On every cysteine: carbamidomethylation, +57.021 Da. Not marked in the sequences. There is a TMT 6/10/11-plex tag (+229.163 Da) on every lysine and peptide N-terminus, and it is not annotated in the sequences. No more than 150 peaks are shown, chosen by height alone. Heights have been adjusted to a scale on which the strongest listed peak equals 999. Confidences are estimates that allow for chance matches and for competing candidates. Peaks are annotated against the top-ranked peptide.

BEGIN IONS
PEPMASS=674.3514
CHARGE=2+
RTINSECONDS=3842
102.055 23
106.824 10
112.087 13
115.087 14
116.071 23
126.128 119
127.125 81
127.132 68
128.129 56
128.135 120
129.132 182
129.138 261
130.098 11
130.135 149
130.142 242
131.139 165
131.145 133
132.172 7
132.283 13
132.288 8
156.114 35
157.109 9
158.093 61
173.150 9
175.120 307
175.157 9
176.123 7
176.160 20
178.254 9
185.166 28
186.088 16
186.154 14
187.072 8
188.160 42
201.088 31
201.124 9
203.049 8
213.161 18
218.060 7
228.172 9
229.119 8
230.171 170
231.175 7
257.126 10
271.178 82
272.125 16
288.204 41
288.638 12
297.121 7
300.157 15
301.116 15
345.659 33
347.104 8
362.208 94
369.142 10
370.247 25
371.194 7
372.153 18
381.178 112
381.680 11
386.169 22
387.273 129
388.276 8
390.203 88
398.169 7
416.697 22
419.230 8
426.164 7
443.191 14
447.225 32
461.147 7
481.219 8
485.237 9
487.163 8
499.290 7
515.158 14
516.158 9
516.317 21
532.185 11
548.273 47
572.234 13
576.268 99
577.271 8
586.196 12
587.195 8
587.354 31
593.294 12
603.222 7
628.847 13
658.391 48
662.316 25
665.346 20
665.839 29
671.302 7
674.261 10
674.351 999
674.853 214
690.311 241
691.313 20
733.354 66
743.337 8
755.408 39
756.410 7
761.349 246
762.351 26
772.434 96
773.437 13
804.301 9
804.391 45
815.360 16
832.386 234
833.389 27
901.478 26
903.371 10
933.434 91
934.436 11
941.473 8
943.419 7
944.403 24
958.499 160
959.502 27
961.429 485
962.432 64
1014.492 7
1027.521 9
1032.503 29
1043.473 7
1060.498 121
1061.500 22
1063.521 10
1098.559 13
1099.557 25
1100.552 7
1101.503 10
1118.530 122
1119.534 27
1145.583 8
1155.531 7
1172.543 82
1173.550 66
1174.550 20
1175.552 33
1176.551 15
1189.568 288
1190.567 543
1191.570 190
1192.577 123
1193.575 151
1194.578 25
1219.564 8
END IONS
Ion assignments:
mz,ion
175.12,y1+ +R
288.20,y2+ +L
387.27,y3+ +V
516.32,y4+ +E
587.35,y5+ +A
658.39,y6+ +A
772.43,y7+ +N
901.48,y8+ +E
958.50,y9+ +G
390.20,b1+ +C
447.23,b2+ +G
576.27,b3+ +E
690.31,b4+ +N
761.35,b5+ +A
832.39,b6+ +A
961.43,b7+ +E
1060.50,b8+ +V
157.11,y1-H2O+
158.09,y1-NH3+
271.18,y2-NH3+
370.25,y3-NH3+
499.29,y4-NH3+
755.41,y7-NH3+
941.47,y9-NH3+
743.34,b5-H2O+
815.36,b6-NH3+
943.42,b7-H2O+
944.40,b7-NH3+
1043.47,b8-NH3+
362.21,a1+
419.23,a2+
548.27,a3+
662.32,a4+
733.35,a5+
804.39,a6+
933.43,a7+
1032.50,a8+
665.35,precursor-H2O++
665.84,precursor-NH3++
674.35,precursor++
185.17,VL-CO internal
186.09,NA internal
187.07,GE internal
201.09,AE internal
201.12,EV-CO internal
213.16,VL internal
229.12,EV internal
257.13,NAA internal
272.13,AAE internal
300.16,AEV internal
301.12,GEN internal
371.19,AAEV internal
372.15,GENA internal
386.17,ENAA internal
102.06,imm. E
112.09,imm. R-NH3
230.17,intact tag
126.13,tag reporter
127.13,tag reporter
127.13,tag reporter
128.13,tag reporter
128.14,tag reporter
129.13,tag reporter
129.14,tag reporter
130.14,tag reporter
130.14,tag reporter
131.14,tag reporter
131.15,tag reporter
176.12,y1+ isotope
231.18,intact tag isotope
388.28,y3+ isotope
577.27,b3+ isotope
674.85,precursor++ isotope
691.31,b4+ isotope
756.41,y7-NH3+ isotope
762.35,b5+ isotope
773.44,y7+ isotope
833.39,b6+ isotope
934.44,a7+ isotope
959.50,y9+ isotope
962.43,b7+ isotope
1061.50,b8+ isotope
Ranking:
#1 CGENAAEVLR	99%
Chemical formula: C52[13C]4H95N16[15N]O19S
Precursor mass error: +5.0 ppm
Cleavages seen: 9 of 9
Source protein: Dinitrogenase iron-molybdenum cofactor biosynthesis protein (Dhaf_1982, B8FRA7)
Order not fixed by the main ion series: none

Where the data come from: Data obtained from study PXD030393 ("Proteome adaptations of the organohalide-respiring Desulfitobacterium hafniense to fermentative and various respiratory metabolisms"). The biological source of the sample is Desulfitobacterium hafniense DCB-2. Recorded for this sample: strain: DCB-2; material: cells; extract: OFF-Gel peptide fraction; fraction: 02. The sample was digested using trypsin. Acquisition: HCD on Orbitrap Fusion Lumos.